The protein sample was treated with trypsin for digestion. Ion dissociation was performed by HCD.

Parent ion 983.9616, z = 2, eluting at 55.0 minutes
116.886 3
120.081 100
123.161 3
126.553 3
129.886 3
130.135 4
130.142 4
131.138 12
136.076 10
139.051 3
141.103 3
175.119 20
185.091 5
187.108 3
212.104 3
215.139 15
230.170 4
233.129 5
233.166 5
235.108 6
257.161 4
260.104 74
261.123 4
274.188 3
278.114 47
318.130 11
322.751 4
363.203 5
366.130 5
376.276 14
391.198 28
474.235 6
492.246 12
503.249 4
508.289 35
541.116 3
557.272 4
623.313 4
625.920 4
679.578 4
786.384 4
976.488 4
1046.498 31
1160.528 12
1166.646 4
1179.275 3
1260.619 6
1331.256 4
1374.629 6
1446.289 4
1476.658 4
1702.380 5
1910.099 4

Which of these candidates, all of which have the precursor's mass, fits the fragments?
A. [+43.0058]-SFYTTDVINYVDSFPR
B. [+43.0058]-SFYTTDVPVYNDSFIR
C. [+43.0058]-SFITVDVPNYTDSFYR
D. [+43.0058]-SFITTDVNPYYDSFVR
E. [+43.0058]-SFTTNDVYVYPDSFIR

Option D.

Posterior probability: 0.99
Matched peaks:
| m/z | ion |
|---|---|
| 120.08 | imm F |
| 136.08 | imm Y |
| 175.12 | y1 |
| 212.10 | internal NP |
| 215.14 | internal IT |
| 233.13 | internal PY-28 |
| 235.11 | internal SF |
| 257.16 | y2-17 |
| 260.10 | b2-18 |
| 261.12 | internal PY |
| 274.19 | y2 |
| 278.11 | b2 |
| 318.13 | internal TTD |
| 363.20 | a3 |
| 366.13 | internal YDS |
| 391.20 | b3 |
| 474.24 | b4-18 |
| 492.25 | b4 |
| 508.29 | y4 |
| 623.31 | y5 |
| 786.38 | y6 |
| 1046.50 | y8 |
| 1160.53 | y9 |
| 1374.63 | y11 |